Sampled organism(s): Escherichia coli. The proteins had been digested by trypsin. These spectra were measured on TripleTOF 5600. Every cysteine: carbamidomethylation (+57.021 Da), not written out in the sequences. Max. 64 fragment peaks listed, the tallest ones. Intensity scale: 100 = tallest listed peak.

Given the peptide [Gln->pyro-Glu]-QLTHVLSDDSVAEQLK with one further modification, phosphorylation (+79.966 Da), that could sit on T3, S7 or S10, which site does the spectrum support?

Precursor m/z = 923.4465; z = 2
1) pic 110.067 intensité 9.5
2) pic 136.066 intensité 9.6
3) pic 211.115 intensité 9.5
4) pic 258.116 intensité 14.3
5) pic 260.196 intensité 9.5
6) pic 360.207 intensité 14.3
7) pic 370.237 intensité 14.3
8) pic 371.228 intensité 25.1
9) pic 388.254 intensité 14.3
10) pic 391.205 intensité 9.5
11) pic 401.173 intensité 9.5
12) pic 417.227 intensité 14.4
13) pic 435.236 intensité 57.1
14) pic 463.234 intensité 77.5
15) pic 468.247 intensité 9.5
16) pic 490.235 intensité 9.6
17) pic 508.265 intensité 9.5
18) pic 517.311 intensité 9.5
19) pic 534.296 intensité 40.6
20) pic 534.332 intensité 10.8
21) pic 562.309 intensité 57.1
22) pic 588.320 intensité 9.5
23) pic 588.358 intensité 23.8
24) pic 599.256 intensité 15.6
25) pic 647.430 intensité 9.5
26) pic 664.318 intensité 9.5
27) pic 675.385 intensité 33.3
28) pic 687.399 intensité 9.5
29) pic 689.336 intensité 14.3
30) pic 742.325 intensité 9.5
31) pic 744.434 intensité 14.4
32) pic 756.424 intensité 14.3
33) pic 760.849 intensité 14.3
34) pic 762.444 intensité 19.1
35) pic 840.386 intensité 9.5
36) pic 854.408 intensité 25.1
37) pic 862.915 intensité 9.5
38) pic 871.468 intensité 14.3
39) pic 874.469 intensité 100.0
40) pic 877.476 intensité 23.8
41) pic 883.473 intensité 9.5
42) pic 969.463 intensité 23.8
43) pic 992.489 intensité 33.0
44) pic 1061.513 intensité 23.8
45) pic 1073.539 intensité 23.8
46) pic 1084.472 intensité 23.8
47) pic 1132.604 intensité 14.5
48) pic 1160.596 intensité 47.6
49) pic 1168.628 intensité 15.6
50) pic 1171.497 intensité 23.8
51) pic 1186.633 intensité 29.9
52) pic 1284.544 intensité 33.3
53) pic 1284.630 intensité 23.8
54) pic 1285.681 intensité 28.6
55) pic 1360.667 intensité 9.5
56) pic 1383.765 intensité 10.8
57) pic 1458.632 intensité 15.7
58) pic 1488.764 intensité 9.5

The modification is located at S10, i.e. [Gln->pyro-Glu]-QLTHVLSDDS[Phospho]VAEQLK. A fit to y7 at 854.408, b9 at 992.489 and y9 at 1084.472 is obtained with S10 and not with S7. S10 fits b4 at 463.234, b5 at 562.309 and b6 at 675.385; the alternative, T3, fails to.

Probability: 99%
Fragment ions: y2 = 260.196, y3-NH3 = 371.228, y3 = 388.254, a4 = 435.236, b4 = 463.234, y4 = 517.311, b5 = 562.309, b6 = 675.385, y6 = 687.399, y7-H3PO4 = 756.424, y13++ = 760.849, y7 = 854.408, y8-H3PO4 = 871.468, precursor-H3PO4++ = 874.469, b9 = 992.489, b10-H3PO4 = 1061.513, y10-H3PO4 = 1073.539, y9 = 1084.472, y10 = 1171.497, y12-H3PO4 = 1285.681, b13-H3PO4 = 1360.667, b13 = 1458.632